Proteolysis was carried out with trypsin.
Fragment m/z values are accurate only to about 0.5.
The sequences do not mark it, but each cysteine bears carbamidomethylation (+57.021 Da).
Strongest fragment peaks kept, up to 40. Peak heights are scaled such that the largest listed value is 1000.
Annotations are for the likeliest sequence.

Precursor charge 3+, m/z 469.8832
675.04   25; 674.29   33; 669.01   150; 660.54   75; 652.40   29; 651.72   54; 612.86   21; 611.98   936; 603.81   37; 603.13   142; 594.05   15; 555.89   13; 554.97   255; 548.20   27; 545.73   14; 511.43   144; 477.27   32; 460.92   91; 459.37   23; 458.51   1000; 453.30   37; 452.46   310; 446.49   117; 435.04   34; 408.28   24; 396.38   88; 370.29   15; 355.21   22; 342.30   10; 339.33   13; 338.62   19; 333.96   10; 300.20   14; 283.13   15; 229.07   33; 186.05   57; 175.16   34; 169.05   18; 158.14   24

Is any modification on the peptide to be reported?
No reportable modification.

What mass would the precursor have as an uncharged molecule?
1406.628 Da, obtained as 3 × (m/z − 1.00728).

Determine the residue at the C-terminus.
K = lysine.

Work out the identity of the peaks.
  477.27 y4
  548.20 y5
  396.38 y7++
  460.92 y8++
  511.43 y9++
  554.97 y10++
  611.98 y11++
  669.01 y12++
  446.49 y12+++
  186.05 b2
  158.14 a2
  603.13 y11-H2O++ or y11-NH3++

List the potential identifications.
{"ANNSTEDKASQDK": "confident"}

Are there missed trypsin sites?
Missed cleavages: 1; C-terminal to K8.